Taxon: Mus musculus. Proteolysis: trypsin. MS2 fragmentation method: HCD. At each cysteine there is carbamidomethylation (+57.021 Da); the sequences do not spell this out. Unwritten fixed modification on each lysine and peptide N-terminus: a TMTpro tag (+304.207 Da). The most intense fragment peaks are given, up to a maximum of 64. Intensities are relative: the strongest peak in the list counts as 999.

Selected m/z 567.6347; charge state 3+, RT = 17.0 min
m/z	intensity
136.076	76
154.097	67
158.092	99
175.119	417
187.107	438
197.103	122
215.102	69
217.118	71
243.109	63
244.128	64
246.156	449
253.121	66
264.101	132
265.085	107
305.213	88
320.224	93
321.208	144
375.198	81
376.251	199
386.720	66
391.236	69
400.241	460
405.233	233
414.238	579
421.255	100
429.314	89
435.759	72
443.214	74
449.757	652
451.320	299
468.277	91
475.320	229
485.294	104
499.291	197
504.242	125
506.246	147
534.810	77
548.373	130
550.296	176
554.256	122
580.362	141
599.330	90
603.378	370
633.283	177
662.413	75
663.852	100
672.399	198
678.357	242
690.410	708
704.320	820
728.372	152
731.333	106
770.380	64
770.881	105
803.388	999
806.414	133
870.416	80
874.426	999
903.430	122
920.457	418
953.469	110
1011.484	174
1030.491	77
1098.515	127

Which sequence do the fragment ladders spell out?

Precursor at m/z 567.6347 and 3+, hence neutral mass 1699.882 Da.

y series, read from the C-terminus, beginning at water plus a proton (19.018):
y1 175.119: +156.101 = R
y2 246.156: +71.037 = A
y3 375.198: +129.042 = E
y4 504.242: +129.044 = E
y5 633.283: +129.041 = E
y6 704.320: +71.037 = A
y7 803.388: +99.068 = V
y8 874.426: +71.038 = A
y9 1011.484: +137.058 = H
y10 1098.515: +87.031 = S
From the end of the y ladder to the whole peptide (MH+): 602.37 = unidentified residues

Reading the b ions from the N-terminus, with a proton (1.007) as the start:
b1 376.251: +375.244 = A with the terminal +304.21
b2 475.320: +99.069 = V
b3 603.378: +128.058 = Q
b4 690.410: +87.032 = S

For the matched peptide, AVQSHAVAEEEAR, the calculated mass is 1699.881 Da.

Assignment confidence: 0.99
Fragment matches: 158.092 y1-NH3; 175.119 y1; 246.156 y2; 305.213 whole tag; 375.198 y3; 376.251 b1; 405.233 b5-H2O(2+); 414.238 b5(2+); 449.757 b6(2+); 475.320 b2; 499.291 b7(2+); 504.242 y4; 506.246 y9(2+); 534.810 b8(2+); 599.330 b9(2+); 603.378 b3; 633.283 y5; 662.413 a4; 663.852 b10(2+); 672.399 b4-H2O; 690.410 b4; 704.320 y6; 728.372 b11(2+); 803.388 y7; 874.426 y8; 1011.484 y9; 1098.515 y10